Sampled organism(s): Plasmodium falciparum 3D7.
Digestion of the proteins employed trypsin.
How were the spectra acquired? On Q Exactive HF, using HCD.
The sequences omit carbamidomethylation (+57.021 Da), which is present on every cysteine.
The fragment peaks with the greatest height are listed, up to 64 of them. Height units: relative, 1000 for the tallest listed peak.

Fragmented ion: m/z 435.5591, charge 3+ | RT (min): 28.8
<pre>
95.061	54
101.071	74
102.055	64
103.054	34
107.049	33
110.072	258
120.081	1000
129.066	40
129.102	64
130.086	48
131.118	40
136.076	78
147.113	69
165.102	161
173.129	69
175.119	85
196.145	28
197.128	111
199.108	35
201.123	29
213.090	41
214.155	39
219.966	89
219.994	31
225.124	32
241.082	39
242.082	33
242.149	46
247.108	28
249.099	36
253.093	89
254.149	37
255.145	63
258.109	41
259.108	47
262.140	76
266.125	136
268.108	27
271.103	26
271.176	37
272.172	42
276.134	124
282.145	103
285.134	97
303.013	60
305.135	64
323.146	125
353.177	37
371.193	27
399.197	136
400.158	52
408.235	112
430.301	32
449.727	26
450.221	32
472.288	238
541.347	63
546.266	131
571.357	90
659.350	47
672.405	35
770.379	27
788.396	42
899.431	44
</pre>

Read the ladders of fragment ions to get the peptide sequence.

Precursor (3+) at m/z 435.5591: neutral mass 1303.655 Da.

The y series is read from the C-terminus and starts from water plus a proton (19.018):
y1 147.113: +128.095 = K
y2 262.140: +115.027 = D
y3 399.197: +137.057 = H
y4 546.266: +147.069 = F
y5 659.350: +113.084 = L/I
y6 788.396: +129.046 = E
Intact peptide (MH+) less the final y ion: 516.27 = residues left unassigned

Reading, N- to C-terminus: <gap 516.27>ELFHDK (unresolved stretches are given as masses). Any L could be I.

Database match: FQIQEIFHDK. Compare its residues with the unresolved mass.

516.27 = FQIQ (calculated 516.270)
Its calculated mass is 1303.656 Da, and the precursor gives 1303.655.

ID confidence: 99%
Peak labels: 120.081: imm. F | 110.072: imm. H | 399.197: y3 | 546.266: y4 | 276.134: b2 | 285.134: int FH | 253.093: int HD | 262.140: y2 | 101.071: imm. Q | 147.113: y1 | 129.102: y1-H2O | 102.055: imm. E | 130.086: y1-NH3 | 259.108: b2-NH3 | 659.350: y5 | 242.149: int QI | 899.431: y7-NH3 | 788.396: y6 | 258.109: int QE | 214.155: int QI-CO | 450.221: y7-NH3++ | 371.193: int IQE | 770.379: y6-H2O | 449.727: y7-H2O++